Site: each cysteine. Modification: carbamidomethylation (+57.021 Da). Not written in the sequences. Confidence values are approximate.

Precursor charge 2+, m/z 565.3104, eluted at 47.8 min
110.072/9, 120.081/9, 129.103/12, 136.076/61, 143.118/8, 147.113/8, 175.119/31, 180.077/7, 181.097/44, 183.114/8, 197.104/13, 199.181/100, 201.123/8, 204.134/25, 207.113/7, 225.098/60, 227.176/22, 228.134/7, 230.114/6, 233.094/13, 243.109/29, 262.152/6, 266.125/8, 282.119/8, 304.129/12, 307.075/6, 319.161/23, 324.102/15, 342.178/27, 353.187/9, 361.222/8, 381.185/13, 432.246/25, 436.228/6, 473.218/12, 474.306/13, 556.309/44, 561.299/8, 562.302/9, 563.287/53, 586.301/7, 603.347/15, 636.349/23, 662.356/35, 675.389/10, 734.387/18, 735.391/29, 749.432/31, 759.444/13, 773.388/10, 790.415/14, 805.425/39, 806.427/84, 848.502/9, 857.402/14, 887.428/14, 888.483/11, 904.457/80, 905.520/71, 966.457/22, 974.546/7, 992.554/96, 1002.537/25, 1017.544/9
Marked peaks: {"110.07": "immonium H", "120.08": "immonium F", "175.12": "y1", "197.10": "a2", "225.10": "b2", "282.12": "b3", "381.19": "b4", "436.23": "y3", "556.31": "parent-H2O++", "636.35": "y5", "749.43": "y6", "848.50": "y7", "905.52": "y8", "974.55": "y9-H2O", "992.55": "y9"}
Likeliest peptide: HSGVISLFNR (firm)
Modified residues: none
Elemental formula: C50H80N16O14
Calculated mass: 1128.6040 Da
Explained intensity: 29%
Bonds covered: 7 of 9
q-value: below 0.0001
Likely interfering peptide: LINQVMLDGK, charge 2, m/z 565.82; its peaks: y1 147.11, y2 204.13, b2 227.18, y3 319.16, y4 432.25, y5 563.29, y6 662.36, y7 790.42, y8 904.46, y9 1017.54

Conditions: This sample is of Moorella thermoacetica ATCC 39073 origin. Experimental condition: strain: ATCC 39073. The digest was prepared with trypsin. MS2 spectra: HCD, acquired on Orbitrap Fusion Lumos.